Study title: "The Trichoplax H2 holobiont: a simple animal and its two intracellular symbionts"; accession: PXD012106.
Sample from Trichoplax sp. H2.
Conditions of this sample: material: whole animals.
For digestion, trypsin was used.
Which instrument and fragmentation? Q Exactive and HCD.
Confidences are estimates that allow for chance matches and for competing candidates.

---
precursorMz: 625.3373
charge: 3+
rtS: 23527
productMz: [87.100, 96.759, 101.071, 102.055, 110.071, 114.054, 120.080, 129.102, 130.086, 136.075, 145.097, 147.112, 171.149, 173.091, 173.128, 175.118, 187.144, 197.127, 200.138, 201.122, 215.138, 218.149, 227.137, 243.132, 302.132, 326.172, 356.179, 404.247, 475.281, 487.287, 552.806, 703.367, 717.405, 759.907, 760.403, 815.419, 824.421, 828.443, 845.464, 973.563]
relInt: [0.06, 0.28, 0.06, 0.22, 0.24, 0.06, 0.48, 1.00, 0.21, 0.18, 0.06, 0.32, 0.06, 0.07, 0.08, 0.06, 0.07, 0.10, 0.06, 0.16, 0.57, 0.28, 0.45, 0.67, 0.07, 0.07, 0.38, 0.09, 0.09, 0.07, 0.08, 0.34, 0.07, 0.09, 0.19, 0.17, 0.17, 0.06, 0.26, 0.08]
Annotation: 147.11 is y1 +K | 218.15 is y2 +A | 404.25 is y4 +SV | 475.28 is y5 +A | 717.41 is y7 +EL | 845.46 is y8 +Q | 973.56 is y9 +K | 487.29 is y9 2+ | 552.81 is y10 2+ +M | 703.37 is y13 2+ +TAE | 759.91 is y14 2+ +L | 824.42 is y15 2+ +E | 114.05 is b1 +[+42.0106]-A | 227.14 is b2 +L | 356.18 is b3 +E | 129.10 is y1-H2O | 130.09 is y1-NH3 | 200.14 is y2-H2O | 201.12 is y2-NH3 | 828.44 is y8-NH3 | 815.42 is y15-H2O 2+ | 145.10 is TA-CO internal | 173.09 is TA internal | 187.14 is LT-CO internal | 197.13 is LT-H2O internal | 215.14 is LT internal | 243.13 is LE internal | 302.13 is TAE internal | 101.07 is imm(Q) | 102.06 is imm(E)
Sequence: [+42.0106]-ALELTAEMKQELASVAK - 0.99
Modifications: acetylation on the N-terminus | Formula: C81H140N20O28S | Monoisotopic mass: 1872.9867 Da | Cleavages seen: 12 of 16 | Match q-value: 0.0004 | From protein: Fructose-bisphosphate aldolase (TRIADDRAFT_38271, B3S803) | Residues: 2-18 | Order not shown by the fragments: T5-E7, E11-L12, S14-V15